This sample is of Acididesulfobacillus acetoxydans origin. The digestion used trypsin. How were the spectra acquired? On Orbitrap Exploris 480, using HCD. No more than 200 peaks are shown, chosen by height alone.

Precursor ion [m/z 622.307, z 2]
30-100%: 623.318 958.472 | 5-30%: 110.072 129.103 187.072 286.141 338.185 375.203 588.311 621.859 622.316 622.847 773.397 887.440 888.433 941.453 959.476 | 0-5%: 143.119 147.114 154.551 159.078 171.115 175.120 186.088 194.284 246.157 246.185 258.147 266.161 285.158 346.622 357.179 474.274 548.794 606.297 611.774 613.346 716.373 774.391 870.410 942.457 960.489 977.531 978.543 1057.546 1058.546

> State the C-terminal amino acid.
R, arginine.

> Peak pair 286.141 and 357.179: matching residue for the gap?
The distance between the peaks is 71.038, which fits the residue mass of alanine (A), 71.037.

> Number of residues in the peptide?
The peptide is 12 residues long.

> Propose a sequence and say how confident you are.
N(+0.98)AVANGQNVEAR, 98%

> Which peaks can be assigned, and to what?
143.119 -> internal AV-CO; 159.078 -> a2; 171.115 -> internal AV; 175.120 -> y1; 186.088 -> internal AN; 187.072 -> b2; 246.157 -> y2; 258.147 -> a3; 285.158 -> internal VAN; 286.141 -> b3; 357.179 -> b4; 375.203 -> y3; 474.274 -> y4; 588.311 -> y5; 716.373 -> y6; 773.397 -> y7; 870.410 -> y8-NH3; 887.440 -> y8; 941.453 -> y9-NH3; 942.457 -> y9-NH3 M+1; 958.472 -> y9; 959.476 -> y9 M+1; 1057.546 -> y10; 1058.546 -> y10 M+1

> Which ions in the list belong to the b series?
b2, b3 and b4.

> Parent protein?
1,3-propanediol dehydrogenase (DEACI_0773, A0A8S0VVU0), residues 233 to 244.